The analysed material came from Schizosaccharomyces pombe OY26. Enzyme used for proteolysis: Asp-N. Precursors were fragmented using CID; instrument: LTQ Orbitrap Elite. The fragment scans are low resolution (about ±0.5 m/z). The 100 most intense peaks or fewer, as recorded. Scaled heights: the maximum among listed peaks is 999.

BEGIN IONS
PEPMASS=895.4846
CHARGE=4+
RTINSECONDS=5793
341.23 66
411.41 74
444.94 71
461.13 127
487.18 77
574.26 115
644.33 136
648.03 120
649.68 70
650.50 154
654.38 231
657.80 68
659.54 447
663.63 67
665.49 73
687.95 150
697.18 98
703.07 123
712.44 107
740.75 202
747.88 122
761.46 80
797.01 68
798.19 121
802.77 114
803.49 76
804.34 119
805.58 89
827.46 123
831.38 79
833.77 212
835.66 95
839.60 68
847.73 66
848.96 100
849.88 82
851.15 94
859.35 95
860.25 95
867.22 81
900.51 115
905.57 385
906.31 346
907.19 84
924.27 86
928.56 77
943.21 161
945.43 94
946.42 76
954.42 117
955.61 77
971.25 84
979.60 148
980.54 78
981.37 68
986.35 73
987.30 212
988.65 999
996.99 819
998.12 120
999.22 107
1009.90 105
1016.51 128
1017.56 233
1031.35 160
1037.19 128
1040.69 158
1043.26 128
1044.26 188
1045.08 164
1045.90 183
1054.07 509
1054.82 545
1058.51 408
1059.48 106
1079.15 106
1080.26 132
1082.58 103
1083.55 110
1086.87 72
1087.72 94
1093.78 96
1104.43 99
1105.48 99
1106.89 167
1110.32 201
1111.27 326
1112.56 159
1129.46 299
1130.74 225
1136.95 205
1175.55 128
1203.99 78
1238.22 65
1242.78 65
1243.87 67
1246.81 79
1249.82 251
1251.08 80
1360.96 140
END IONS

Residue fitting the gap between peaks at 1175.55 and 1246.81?
The interval measures 71.26 and matches alanine (A), residue mass 71.04.

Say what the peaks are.
y7 at 761.46 | y9 at 1017.56 | y11 at 1175.55 | y12 at 1246.81 | y21^2 at 1079.15 | y22^2 at 1136.95 | b8 at 954.42 | b9 at 1082.58 | b11^2 at 654.38 | b14^2 at 798.19 | b16^2 at 905.57 | b19^2 at 1054.07 | b23^2 at 1238.22 | b4-18 at 461.13 | b5-18 at 574.26 | b18-18^2 at 988.65 | y28^3 or b18^2 at 996.99 | b8 iso1 at 955.61

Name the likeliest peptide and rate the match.
1. DFESIAKYKPQDATTNPSLILAASKKPQYAALV [high, 99%]

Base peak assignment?
For m/z 988.65, the assignment is b18-18^2: the first 18 residues (DFESIAKYKPQDATTNPS), charge 2+ after loss of water.